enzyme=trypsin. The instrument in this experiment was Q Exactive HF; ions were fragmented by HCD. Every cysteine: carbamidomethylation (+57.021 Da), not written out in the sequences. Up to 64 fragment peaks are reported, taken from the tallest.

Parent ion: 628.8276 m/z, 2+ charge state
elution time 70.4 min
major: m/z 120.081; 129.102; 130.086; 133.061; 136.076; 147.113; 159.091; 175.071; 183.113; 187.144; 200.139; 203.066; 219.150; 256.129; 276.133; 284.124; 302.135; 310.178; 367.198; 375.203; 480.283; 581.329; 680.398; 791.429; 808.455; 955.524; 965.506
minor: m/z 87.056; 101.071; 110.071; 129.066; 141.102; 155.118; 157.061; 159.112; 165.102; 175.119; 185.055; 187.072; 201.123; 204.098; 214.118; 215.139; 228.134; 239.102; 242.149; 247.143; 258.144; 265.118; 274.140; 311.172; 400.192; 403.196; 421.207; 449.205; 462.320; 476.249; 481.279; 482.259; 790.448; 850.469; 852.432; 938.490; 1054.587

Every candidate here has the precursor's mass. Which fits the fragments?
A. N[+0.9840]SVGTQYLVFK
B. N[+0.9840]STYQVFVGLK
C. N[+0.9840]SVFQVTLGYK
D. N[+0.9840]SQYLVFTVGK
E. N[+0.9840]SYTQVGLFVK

The answer is C. b and y ion matches: 5 for A, 3 for B, 12 for C, 3 for D and 3 for E.

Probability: 0.98
Annotation:
- 147.113: y1+
- 310.178: y2+
- 367.198: y3+
- 480.283: y4+
- 581.329: y5+
- 680.398: y6+
- 808.455: y7+
- 955.524: y8+
- 1054.587: y9+
- 203.066: b2+
- 302.135: b3+
- 449.205: b4+
- 129.102: y1-H2O+
- 130.086: y1-NH3+
- 790.448: y7-H2O+
- 791.429: y7-NH3+
- 938.490: y8-NH3+
- 185.055: b2-H2O+
- 284.124: b3-H2O+
- 175.071: a2+
- 274.140: a3+
- 421.207: a4+
- 183.113: VT-H2O internal
- 187.144: TL-CO internal
- 200.139: QV-CO internal
- 201.123: VT internal
- 215.139: TL internal
- 219.150: VF-CO internal
- 228.134: QV internal
- 247.143: VF internal
- 276.133: FQ internal
- 375.203: VFQ internal
- 476.249: FQVT internal
- 101.071: immonium Q
- 120.081: immonium F
- 136.076: immonium Y